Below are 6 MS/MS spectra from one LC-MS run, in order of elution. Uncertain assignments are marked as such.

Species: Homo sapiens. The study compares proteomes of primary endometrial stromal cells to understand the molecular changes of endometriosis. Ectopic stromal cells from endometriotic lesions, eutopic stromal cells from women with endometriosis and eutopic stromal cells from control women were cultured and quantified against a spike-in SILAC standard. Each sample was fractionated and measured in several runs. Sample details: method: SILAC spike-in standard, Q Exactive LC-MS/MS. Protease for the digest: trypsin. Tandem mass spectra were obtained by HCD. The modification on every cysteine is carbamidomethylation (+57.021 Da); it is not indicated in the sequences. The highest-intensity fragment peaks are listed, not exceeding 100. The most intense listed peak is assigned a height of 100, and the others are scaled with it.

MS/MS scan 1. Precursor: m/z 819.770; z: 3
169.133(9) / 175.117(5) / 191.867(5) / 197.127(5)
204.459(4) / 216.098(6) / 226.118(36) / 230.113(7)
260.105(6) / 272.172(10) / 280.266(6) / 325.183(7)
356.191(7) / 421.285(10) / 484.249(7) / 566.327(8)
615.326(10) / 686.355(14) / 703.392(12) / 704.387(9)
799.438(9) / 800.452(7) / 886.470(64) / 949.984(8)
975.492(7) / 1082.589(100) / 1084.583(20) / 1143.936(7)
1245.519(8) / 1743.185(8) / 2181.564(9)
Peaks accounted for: {"y1 +R": 175.117, "y2 +P": 272.172, "y6": 686.355, "y7 +L": 799.438, "y8 +S": 886.470, "y10 +PV": 1082.589, "b2 +PQ": 226.118, "b3 +V": 325.183, "b5 +QL": 566.327, "b6 +H": 703.392, "y4-NH3": 484.249, "PV-CO internal": 169.133, "PV internal": 197.127, "QS internal": 216.098, "QT internal": 230.113, "QVQ internal": 356.191}
Peptide matches:
  PQVQLHVQSQTQPVSLANTQPR selected as M+1: likely

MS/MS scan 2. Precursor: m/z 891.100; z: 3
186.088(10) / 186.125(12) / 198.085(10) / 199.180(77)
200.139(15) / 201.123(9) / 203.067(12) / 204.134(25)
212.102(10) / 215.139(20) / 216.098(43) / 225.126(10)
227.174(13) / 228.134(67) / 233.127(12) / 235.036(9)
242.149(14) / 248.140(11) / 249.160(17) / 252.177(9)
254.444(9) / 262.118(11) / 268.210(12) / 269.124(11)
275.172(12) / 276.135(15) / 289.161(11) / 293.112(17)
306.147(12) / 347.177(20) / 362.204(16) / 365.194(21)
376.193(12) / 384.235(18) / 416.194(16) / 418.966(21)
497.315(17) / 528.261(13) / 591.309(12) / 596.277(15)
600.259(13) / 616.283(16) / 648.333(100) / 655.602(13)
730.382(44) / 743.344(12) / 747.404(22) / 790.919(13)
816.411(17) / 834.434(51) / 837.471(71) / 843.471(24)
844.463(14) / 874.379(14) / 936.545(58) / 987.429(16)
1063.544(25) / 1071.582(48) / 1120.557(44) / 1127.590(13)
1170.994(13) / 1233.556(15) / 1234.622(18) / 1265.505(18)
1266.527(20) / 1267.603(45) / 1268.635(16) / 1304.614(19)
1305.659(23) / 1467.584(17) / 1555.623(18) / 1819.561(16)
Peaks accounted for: {"y2 +GK": 204.134, "y3 +A": 275.172, "y4 +S": 362.204, "y6 +TQ": 591.309, "y7 +G": 648.333, "y8 +V": 747.404, "y9 +S": 834.434, "y11 +TQ": 1063.544, "y12 +G": 1120.557, "y13 +F": 1267.603, "b11": 1233.556, "b12 +A": 1304.614, "y2-H2O": 186.125, "y8-NH3": 730.382, "y8-H2O++": 365.194, "y9-H2O": 816.411, "b5-NH3": 616.283, "b8-NH3": 987.429, "SAG internal": 216.098, "AAV internal": 242.149, "FGT internal": 306.147}
Peptide matches:
  DKNFQWANTGAAVFGTQSVGTQSAGK selected as M+1: probable
Modifications: none
Share of listed intensity explained: 37%
Cleavages seen: 12 of 25
Protein match: E3 SUMO-protein ligase RanBP2 (RANBP2, P49792)

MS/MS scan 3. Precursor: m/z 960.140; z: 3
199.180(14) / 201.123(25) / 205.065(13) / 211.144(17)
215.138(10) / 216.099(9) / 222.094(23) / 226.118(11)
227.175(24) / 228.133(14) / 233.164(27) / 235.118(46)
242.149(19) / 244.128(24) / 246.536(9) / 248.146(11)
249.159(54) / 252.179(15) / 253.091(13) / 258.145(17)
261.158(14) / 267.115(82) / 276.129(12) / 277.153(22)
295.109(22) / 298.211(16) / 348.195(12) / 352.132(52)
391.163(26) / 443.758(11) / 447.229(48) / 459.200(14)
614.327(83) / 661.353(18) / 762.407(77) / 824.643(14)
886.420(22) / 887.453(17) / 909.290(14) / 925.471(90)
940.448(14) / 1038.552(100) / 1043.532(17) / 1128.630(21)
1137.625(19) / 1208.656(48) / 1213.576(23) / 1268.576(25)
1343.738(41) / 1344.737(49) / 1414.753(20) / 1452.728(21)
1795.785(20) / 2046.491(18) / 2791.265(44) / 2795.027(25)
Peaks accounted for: {"y4": 447.229, "y6 +TI": 661.353, "y7 +T": 762.407, "y8 +Y": 925.471, "y9 +L": 1038.552, "y10 +V": 1137.625, "y11 +A": 1208.656, "b2 +HD": 253.091, "b12": 1268.576, "GAL internal": 242.149, "ISG internal": 258.145, "ALI internal": 298.211, "QCAV internal": 459.200}
Peptide matches:
  HDDKLSEDSGALIQCAVLYTTISGQR selected as M+1: probable
Modifications: only the fixed ones
Share of listed intensity explained: 32%
Cleavages seen: 9 of 25
Protein match: Protein transport protein Sec24D (SEC24D, O94855)

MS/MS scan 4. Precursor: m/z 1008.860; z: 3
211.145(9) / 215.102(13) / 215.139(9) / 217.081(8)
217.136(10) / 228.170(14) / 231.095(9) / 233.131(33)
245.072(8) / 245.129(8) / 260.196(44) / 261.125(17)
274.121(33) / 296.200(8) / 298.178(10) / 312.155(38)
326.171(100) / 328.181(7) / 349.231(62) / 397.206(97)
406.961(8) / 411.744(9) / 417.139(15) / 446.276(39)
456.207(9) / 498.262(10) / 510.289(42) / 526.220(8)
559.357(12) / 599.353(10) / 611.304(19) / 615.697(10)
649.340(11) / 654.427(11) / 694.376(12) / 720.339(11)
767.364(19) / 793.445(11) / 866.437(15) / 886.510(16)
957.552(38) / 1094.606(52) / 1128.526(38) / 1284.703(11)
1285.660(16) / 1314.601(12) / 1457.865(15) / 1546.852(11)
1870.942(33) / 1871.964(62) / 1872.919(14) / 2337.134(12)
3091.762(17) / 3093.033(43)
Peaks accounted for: {"y2 +LK": 260.196, "y3 +W": 446.276, "y4 +L": 559.357, "y7 +QAQ": 886.510, "y8 +A": 957.552, "y9 +H": 1094.606, "y15": 1870.942, "b2 +DV": 215.102, "b3 +P": 312.155, "b6 +VEA": 611.304, "b21": 2337.134, "PVE internal": 326.171, "PVEA internal": 397.206, "PVEAL internal": 510.289}
Peptide matches:
  DVPVEALTTVKPYCNEIHAQAQLWLK selected as M+1: probable
Modifications: only the fixed ones
Share of listed intensity explained: 46%
Cleavages seen: 11 of 25
Protein match: E3 ubiquitin-protein ligase UBR4 (UBR4, Q5T4S7)

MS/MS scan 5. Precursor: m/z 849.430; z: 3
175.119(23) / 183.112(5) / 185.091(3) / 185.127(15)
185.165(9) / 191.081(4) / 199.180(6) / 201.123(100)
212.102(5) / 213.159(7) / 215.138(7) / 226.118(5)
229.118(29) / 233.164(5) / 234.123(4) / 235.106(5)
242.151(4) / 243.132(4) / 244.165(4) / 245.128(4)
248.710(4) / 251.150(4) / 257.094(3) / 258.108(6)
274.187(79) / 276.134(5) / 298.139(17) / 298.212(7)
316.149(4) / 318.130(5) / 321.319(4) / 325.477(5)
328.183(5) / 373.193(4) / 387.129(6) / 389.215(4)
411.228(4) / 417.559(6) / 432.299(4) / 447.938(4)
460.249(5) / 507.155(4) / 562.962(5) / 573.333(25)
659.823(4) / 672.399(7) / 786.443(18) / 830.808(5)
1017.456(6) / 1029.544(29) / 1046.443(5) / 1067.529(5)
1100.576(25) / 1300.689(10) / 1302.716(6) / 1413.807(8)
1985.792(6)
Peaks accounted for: {"y1 +R": 175.119, "y2 +V": 274.187, "y3 +D": 389.215, "y4 +A": 460.249, "y5 +L": 573.333, "y6 +V": 672.399, "y7 +N": 786.443, "y9 +GW": 1029.544, "y10 +A": 1100.576, "y12 +TV": 1300.689, "y13 +I": 1413.807, "b2 +DL": 229.118, "b3 +S": 316.149, "b3-H2O": 298.139, "a2": 201.123, "LA internal": 185.127, "VL-CO internal": 185.165, "VL internal": 213.159, "IT internal": 215.138, "SF internal": 235.106, "HI internal": 251.150, "QE internal": 258.108, "FQ internal": 276.134}
Peptide matches:
  DLSTSFQESHITVAGWNVLADVR selected as M+1: probable
Modifications: none
Share of listed intensity explained: 73%
Cleavages seen: 13 of 22
Protein match: Inactive serine protease PAMR1 (PAMR1, Q6UXH9)

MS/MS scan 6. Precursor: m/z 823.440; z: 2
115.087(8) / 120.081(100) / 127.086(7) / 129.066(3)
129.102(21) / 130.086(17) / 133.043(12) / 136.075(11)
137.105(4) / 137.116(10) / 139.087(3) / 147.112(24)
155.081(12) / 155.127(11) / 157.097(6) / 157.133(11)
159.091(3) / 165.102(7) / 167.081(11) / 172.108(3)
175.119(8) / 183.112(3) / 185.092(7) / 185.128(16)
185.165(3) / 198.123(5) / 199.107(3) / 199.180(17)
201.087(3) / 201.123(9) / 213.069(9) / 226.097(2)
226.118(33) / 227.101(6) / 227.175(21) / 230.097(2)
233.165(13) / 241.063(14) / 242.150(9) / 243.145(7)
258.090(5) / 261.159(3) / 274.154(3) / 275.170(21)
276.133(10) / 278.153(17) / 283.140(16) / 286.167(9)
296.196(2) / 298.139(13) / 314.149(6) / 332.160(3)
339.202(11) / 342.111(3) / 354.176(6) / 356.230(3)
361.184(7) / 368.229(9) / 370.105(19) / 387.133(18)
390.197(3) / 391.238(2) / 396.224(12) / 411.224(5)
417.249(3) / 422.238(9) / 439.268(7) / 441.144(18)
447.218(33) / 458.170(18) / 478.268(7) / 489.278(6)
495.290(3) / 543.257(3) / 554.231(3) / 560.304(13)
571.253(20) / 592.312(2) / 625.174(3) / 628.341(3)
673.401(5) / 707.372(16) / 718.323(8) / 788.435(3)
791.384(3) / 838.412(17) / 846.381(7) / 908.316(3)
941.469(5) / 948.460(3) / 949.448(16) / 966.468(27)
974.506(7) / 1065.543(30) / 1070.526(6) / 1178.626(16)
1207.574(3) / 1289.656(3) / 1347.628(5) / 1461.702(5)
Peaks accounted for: {"y1 +K": 147.112, "y3 +GA": 275.170, "y4 +D": 390.197, "y5 +G": 447.218, "y6 +I": 560.304, "y7 +F": 707.372, "y8 +M": 838.412, "y9 +Q": 966.468, "y10 +V": 1065.543, "y11 +L": 1178.626, "b2 +LA": 185.128, "b3 +G": 242.150, "b4 +P": 339.202, "y1-H2O": 129.102, "y1-NH3": 130.086, "y2-NH3": 201.123, "y9-H2O": 948.460, "y9-NH3": 949.448, "y12-NH3": 1289.656, "a2": 157.133, "AGP internal": 226.118, "GPQ internal": 283.140, "AGPQ internal": 354.176, "GPQL internal": 396.224, "Imm-F": 120.081}
Peptide matches:
  LAGPQLVQMFIGDGAK selected as M+1: probable
Modifications: none
Share of listed intensity explained: 47%
Cleavages seen: 13 of 15
Protein match: 26S proteasome regulatory subunit 6A (PSMC3, P17980)